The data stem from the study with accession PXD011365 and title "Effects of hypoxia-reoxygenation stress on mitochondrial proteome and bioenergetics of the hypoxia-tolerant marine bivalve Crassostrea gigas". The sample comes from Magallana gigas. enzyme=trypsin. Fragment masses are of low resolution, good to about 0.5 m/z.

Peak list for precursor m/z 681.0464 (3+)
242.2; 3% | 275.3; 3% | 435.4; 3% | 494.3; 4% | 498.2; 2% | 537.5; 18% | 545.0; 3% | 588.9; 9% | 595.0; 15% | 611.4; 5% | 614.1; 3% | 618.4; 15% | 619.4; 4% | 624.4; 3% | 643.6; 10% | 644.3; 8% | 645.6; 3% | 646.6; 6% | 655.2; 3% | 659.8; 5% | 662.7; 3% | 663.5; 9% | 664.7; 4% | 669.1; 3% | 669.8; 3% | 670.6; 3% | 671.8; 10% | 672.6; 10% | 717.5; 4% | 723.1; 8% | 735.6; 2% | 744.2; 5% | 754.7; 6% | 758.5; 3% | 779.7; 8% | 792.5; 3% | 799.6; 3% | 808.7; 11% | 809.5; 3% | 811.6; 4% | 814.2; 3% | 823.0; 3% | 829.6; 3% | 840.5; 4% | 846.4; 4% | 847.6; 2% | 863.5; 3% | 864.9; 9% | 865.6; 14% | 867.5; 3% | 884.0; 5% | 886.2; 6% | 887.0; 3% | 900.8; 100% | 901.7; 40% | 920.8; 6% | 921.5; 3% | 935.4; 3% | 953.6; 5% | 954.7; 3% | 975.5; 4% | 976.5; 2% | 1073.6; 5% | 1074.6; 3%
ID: LKAIEDLGLLEEVPMDKK
Confidence in the match: secure, 99%
Modifications: none
Theoretical neutral mass: 2040.1177 Da
Precursor mass error: -0.2 ppm
Organism: Magallana gigas
Precursor neutral mass: 2040.117 Da
Stretches of unproven order: E5-G8, P14-D16
Ions assigned: 275.3 -> y2, 618.4 -> y5, 717.5 -> y6, 846.4 -> y7, 975.5 -> y8, 545.0 -> y9++, 808.7 -> y14++, 864.9 -> y15++, 900.8 -> y16++, 643.6 -> y17+++, 242.2 -> b2, 840.5 -> b8, 953.6 -> b9, 884.0 -> b16++, 537.5 -> b5-H2O, 595.0 -> y16-H2O+++ or y16-NH3+++, 619.4 -> y5 13C, 847.6 -> y7 13C, 954.7 -> b9 13C, 976.5 -> y8 13C